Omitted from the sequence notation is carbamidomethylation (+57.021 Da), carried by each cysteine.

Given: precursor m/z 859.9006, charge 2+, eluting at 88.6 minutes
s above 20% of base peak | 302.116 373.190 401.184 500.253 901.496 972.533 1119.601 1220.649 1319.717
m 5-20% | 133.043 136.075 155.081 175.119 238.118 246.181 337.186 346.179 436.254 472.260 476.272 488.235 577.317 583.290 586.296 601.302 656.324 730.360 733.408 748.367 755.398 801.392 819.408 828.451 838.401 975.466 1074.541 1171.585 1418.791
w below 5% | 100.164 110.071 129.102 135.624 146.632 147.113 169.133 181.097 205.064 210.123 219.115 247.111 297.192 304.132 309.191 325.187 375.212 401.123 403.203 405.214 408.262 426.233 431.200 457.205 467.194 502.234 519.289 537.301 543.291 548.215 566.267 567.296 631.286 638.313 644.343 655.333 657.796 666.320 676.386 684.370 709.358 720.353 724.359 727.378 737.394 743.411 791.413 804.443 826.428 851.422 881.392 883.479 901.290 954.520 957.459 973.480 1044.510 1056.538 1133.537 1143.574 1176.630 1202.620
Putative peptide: (-17.03)-QLYCPVHNSYLADR (fairly confident, 90%)
Molecular formula: C76H111N21O23S | Error: -0.9 ppm | Backbone bonds with an ion: 7 of 13 | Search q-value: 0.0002 | Observed mass: 1717.787 Da | Order not fixed by the main ion series: Q1-Y3, S9-D13
Marked peaks:
  975.466 y8
  1171.585 y10
  838.401 y7
  136.075 Imm-Y
  586.296 y10++
  175.119 y1
  133.043 Imm-C(cam)
  488.235 y8++
  1074.541 y9
  666.320 y11++
  724.359 y6
  548.215 b4
  881.392 b7
  1056.538 y9-H2O
  957.459 y8-H2O
  110.071 Imm-H
  657.796 y11-NH3++

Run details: Cleavage enzyme: trypsin. Fragmented using HCD.